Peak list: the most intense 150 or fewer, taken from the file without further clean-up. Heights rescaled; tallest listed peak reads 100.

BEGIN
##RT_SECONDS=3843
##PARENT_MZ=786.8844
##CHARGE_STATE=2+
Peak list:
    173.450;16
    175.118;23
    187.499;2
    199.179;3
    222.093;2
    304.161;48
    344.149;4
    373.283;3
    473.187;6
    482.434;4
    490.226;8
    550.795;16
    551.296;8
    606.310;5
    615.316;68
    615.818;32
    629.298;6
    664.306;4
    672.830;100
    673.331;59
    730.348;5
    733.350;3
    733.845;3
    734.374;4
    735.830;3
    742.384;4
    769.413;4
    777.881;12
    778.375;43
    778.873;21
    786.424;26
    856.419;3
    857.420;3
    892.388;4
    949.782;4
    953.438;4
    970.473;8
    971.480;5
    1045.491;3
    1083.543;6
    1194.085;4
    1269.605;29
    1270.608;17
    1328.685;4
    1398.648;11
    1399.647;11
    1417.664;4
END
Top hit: IDDELNNIRGEER
Confidence: 0.99
Other possibilities: none
Elemental formula: C63H105N21O26
Monoisotopic mass: 1571.7540 Da
Intensity explained: 84%
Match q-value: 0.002
From protein: Acetate kinase (ackA, A0A3E2VGQ8)
Position in protein: 355-367
Neutral mass: 1571.754 Da
Annotated peaks: y1 at 175.118 | y2 at 304.161 | b3 at 344.149 | b4 at 473.187 | y4 at 490.226 | y9(2+) at 550.795 | y9(2+) iso1 at 551.296 | y10-H2O(2+) at 606.310 | y10(2+) at 615.316 | y10(2+) iso1 at 615.818 | y5-NH3 at 629.298 | y11(2+) at 672.830 | y11(2+) iso1 at 673.331 | y12(2+) at 730.348 | y6-NH3 at 742.384 | precursor-H2O(2+) at 777.881 | precursor-NH3(2+) at 778.375 | precursor-NH3(2+) iso1 at 778.873 | y7-NH3 at 856.419 | y7-NH3 iso1 at 857.420 | y8-NH3 at 970.473 | y8-NH3 iso1 at 971.480 | b9 at 1083.543 | b11 at 1269.605 | b11 iso1 at 1270.608 | b12 at 1398.648 | b12 iso1 at 1399.647

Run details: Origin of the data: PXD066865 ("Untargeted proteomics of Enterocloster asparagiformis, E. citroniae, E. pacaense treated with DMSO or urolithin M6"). Sample details: material: cell lysate; treatment: vehicle (DMSO); time: 4 h. Protein digestion was performed with trypsin. Instrument of acquisition: Orbitrap Fusion.